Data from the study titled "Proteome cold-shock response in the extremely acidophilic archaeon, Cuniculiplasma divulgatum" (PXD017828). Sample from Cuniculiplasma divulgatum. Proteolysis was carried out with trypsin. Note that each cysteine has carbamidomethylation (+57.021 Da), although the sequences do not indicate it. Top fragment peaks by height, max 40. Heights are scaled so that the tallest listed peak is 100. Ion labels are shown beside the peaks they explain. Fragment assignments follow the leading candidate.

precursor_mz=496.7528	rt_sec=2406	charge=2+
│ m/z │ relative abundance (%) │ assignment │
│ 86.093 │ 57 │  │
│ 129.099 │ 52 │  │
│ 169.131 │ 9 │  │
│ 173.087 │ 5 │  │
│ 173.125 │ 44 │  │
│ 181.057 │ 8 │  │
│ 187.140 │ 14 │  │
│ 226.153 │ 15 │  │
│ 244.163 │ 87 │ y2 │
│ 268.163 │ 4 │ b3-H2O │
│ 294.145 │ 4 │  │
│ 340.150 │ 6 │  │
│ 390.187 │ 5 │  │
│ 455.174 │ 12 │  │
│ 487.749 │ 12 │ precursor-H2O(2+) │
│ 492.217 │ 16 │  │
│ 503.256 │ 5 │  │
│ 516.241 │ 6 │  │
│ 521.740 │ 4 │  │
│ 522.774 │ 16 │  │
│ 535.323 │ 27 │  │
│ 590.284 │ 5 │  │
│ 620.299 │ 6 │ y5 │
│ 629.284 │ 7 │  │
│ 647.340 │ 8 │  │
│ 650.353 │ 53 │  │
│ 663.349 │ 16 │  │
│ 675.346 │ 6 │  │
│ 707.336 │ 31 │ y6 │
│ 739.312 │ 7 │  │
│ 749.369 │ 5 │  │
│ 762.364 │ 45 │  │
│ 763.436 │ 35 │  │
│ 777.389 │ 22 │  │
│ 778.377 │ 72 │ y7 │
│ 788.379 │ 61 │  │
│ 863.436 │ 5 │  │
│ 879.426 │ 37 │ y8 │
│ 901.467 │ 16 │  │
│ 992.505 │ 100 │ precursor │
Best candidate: LTASFNDPK
How sure: very strong
Could also be: n/a
PTMs: none
Formula: C44H69N11O15
Precursor mass error: -6.5 ppm
Matched intensity: 37%
Protein match: Polyamine aminopropyltransferase (speE, A0A1N5W844)
Taxon: Cuniculiplasma divulgatum
Observed mass: 991.491 Da
Order not fixed by the main ion series: F5-D7, P8-K9